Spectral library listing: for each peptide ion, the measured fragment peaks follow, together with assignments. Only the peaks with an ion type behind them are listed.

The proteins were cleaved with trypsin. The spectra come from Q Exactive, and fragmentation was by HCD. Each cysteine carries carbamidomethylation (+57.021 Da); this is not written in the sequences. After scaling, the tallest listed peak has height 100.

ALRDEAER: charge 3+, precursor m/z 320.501
84.045 (20%) immonium E-H2O
86.097 (57%) immonium L/I
102.055 (8%) immonium E
112.087 (8%) immonium R-NH3
157.133 (27%) a2
158.091 (8%) y1-NH3
175.118 (38%) y1
286.149 (9%) y2-H2O
301.129 (13%) y5-H2O++
304.159 (17%) y2
375.196 (15%) y3
379.181 (9%) y6-H2O++
379.675 (11%) y6-NH3++
388.186 (66%) y6++
435.724 (11%) y7-H2O++
444.728 (100%) y7++
585.292 (6%) b5
Conf.: 99%

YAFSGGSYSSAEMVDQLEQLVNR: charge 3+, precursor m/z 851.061
175.118 (32%) y1
207.112 (17%) a2
235.106 (23%) b2
244.092 (26%) int(DQ)
289.161 (55%) y2
343.159 (14%) int(VDQ)
388.228 (43%) y3
501.314 (31%) y4
629.373 (41%) y5
758.414 (100%) y6
871.498 (44%) y7
982.518 (23%) y8-NH3
1097.557 (15%) y9-NH3
1114.581 (72%) y9
1207.485 (42%) b12
1213.647 (35%) y10
Conf.: 99%

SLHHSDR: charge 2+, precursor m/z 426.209
110.071 (66%) immonium H
173.128 (32%) a2
175.118 (76%) y1
251.149 (9%) int(LH)
257.620 (17%) y4++
317.143 (8%) y5-H2O++
320.169 (13%) b3-H2O
326.150 (100%) y5++
338.179 (26%) b3
339.147 (13%) b6++
377.179 (21%) y3
514.234 (62%) y4
562.276 (9%) b5
651.292 (17%) y5
Conf.: 95%